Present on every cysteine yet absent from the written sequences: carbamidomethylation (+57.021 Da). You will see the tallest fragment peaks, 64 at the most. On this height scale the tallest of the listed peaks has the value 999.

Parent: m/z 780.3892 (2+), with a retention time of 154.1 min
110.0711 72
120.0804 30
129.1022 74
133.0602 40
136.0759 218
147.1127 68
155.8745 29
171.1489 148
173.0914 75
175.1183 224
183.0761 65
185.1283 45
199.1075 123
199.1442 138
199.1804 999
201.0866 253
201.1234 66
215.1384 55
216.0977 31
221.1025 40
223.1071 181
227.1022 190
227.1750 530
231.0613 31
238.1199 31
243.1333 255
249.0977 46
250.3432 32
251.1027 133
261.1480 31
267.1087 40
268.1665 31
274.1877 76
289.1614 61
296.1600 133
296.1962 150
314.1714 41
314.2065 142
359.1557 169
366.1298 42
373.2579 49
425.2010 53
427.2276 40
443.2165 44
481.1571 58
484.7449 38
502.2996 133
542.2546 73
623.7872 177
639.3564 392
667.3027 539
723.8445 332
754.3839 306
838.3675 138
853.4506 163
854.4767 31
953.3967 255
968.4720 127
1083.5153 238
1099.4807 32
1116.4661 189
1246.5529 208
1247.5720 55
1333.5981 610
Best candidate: ILSYDDVDHEVVR
Probability correct: 0.99
PTMs: none | Chemical formula: C68H106N18O24 | Theoretical neutral mass: 1558.7627 Da | Precursor error: +0.7 ppm | Cleavages seen: 12 of 12 | Measured neutral mass: 1558.764 Da | Order not shown by the fragments: none
What each peak is:
110.0711  immonium H
136.0759  immonium Y
171.1489  VV-CO internal
175.1183  y1
199.1442  VV internal
199.1804  a2
201.1234  LS internal
223.1071  SY-CO internal
227.1750  b2
231.0613  DD internal
249.0977  HE-H2O internal
251.1027  SY internal
267.1087  HE internal
274.1877  y2
296.1962  b3-H2O
314.2065  b3
366.1298  SYD internal
373.2579  y3
427.2276  y7^2
481.1571  SYDD internal
484.7449  y8^2
502.2996  y4
542.2546  y9^2
623.7872  y10^2
639.3564  y5
667.3027  y11^2
723.8445  y12^2
754.3839  y6
853.4506  y7
968.4720  y8
1083.5153  y9
1246.5529  y10
1333.5981  y11

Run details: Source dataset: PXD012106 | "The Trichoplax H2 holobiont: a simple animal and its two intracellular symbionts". The material is from Trichoplax sp. H2. Experimental condition: material: whole animals. The digest was prepared with trypsin. Mass spectrometer: Q Exactive. Fragmentation method: HCD.